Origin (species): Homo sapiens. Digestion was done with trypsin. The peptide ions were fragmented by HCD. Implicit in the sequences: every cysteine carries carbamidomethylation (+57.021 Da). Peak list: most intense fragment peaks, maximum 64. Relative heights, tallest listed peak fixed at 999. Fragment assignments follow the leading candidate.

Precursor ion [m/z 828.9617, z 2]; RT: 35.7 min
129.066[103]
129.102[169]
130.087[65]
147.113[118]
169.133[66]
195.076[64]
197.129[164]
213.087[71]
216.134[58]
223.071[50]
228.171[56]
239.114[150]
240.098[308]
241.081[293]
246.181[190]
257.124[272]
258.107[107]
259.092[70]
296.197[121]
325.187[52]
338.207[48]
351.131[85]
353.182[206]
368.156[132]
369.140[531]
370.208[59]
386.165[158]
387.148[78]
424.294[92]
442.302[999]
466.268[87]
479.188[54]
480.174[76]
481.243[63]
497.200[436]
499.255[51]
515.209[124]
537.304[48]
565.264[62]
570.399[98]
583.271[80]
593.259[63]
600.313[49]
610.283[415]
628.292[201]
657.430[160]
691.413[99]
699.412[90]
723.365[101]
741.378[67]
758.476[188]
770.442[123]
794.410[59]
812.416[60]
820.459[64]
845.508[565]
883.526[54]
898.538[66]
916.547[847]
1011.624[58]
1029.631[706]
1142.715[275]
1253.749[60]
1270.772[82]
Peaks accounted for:
442.302,y4
916.547,y9
1029.631,y10
845.508,y8
369.140,b3-H2O
497.200,b4-H2O
610.283,b5-H2O
240.098,int(EQ-H2O)
241.081,b2-H2O
1142.715,y11
257.124,int(QQ)
628.292,b5
246.181,y2
758.476,y7
129.102,y1-H2O
197.129,int(PV)
657.430,y6
386.165,int(EQQ)
368.156,int(EQQ-H2O)
515.209,b4
296.197,int(PVV)
147.113,y1
258.107,int(EQ)
723.365,b6-H2O
691.413,y13-NH3²⁺
570.399,y5
424.294,y4-H2O
1270.772,y12
387.148,b3
259.092,b2
741.378,b6
898.538,y9-H2O
169.133,int(PV-CO)
130.087,y1-NH3
812.416,b7
1253.749,y12-NH3
370.208,int(QQL)
794.410,b7-H2O
216.134,int(SK)
1011.624,y10-H2O
228.171,y2-H2O
Peptide call: EEQQLLASTSKPVVK
Certainty: firm
Other possibilities: -
Modified residues: none
Calculated mass: 1655.9094 Da
Error: -0.3 ppm
Bonds covered: 12 of 14
From protein: BTB/POZ domain-containing adapter for CUL3-mediated RhoA degradation protein 1 (KCTD13, Q8WZ19)
Residues: 158-172
Taxon: Homo sapiens
Residues whose order the peaks leave open: P12-V13